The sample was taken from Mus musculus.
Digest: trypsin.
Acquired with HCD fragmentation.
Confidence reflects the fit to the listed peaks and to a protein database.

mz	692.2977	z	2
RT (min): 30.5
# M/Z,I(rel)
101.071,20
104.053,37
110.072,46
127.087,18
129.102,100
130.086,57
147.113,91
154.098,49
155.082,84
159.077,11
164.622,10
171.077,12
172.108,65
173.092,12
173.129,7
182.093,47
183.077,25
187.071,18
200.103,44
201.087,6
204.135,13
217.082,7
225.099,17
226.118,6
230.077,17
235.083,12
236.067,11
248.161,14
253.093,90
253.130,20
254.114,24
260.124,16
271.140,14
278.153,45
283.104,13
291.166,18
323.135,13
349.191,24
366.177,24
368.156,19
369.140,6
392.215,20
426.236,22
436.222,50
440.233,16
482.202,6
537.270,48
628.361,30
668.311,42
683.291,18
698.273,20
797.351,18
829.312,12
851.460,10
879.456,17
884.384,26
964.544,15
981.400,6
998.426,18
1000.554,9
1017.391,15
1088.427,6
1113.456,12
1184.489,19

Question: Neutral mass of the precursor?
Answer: From (m/z − 1.00728) × 2 we get 1382.581 Da.

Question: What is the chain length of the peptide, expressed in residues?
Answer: Its length is 13 residues.

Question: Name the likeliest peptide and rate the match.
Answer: {"QAADNSEMTSAMK": "near certain"}

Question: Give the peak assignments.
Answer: a1+ 101.071 | imm(M) 104.053 | y1-H2O+ 129.102 | y1-NH3+ 130.086 | y1+ 147.113 | internal SA 159.077 | a2+ 172.108 | b2-H2O+ 182.093 | b2-NH3+ 183.077 | internal AD 187.071 | b2+ 200.103 | internal SE 217.082 | internal DN 230.077 | b3-H2O+ 253.130 | b3-NH3+ 254.114 | internal TSA 260.124 | b3+ 271.140 | y2+ 278.153 | y3+ 349.191 | b4-H2O+ 368.156 | b4-NH3+ 369.140 | y4+ 436.222 | b5-H2O+ 482.202 | y5+ 537.270 | y6+ 668.311 | precursor-H2O++ 683.291 | b7-H2O+ 698.273 | y7+ 797.351 | b8-H2O+ 829.312 | y8+ 884.384 | y9-NH3+ 981.400 | y9+ 998.426 | b10-H2O+ 1017.391 | b11-H2O+ 1088.427 | y10+ 1113.456 | y11+ 1184.489

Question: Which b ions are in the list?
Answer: b2 and b3.

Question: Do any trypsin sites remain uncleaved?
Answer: It has none.

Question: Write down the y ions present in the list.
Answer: y1, y2, y3, y4, y5, y6, y7, y8, y9, y10 and y11.

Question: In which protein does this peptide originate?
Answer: Transcriptional regulator ATRX (Atrx, Q61687), residues 377 to 389.